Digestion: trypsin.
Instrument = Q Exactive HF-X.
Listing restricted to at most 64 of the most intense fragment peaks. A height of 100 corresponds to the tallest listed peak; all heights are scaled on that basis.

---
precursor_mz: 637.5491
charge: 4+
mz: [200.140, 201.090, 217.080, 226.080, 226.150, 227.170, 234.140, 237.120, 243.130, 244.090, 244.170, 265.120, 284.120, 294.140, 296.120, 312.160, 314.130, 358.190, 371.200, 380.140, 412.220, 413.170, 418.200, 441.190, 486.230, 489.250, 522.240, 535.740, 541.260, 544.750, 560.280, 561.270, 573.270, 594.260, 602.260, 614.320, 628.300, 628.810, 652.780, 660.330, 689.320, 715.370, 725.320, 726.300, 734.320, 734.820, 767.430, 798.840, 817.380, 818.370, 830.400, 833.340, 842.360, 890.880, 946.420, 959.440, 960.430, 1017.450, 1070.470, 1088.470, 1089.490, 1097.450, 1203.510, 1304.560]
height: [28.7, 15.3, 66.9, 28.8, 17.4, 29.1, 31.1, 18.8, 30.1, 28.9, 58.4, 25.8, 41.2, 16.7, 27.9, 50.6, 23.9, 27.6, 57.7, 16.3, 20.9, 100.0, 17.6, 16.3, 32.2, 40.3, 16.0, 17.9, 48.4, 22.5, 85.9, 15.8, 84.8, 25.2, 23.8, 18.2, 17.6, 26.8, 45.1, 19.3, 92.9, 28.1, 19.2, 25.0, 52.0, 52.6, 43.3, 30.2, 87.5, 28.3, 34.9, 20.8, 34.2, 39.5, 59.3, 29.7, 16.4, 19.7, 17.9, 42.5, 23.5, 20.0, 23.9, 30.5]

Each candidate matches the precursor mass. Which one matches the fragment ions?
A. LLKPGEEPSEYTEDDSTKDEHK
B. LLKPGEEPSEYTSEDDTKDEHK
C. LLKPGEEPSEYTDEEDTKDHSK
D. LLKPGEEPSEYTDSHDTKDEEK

Candidate C.

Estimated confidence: 0.99
Marked peaks:
| m/z | ion |
|---|---|
| 413.170 | PGEE internal |
| 371.200 | y3 |
| 734.820 | y12^2+ M+1 |
| 734.320 | y12^2+ |
| 652.780 | y11^2+ |
| 767.430 | b7 |
| 1088.470 | y9 |
| 890.880 | y15^2+ |
| 830.400 | y7 |
| 842.360 | y14^2+ |
| 486.230 | y4 |
| 1304.560 | y11 |
| 798.840 | y13^2+ |
| 959.440 | y8 |
| 715.370 | y6 |
| 358.190 | y6^2+ |
| 594.260 | y15^3+ |
| 1203.510 | y10 |
| 602.260 | y10^2+ |
| 544.750 | y9^2+ |
| 412.220 | KPGE internal |
| 833.340 | y14-H2O^2+ |
| 725.320 | y12-H2O^2+ |
| 614.320 | y5 |
| 1070.470 | y9-H2O |
| 535.740 | y9-H2O^2+ |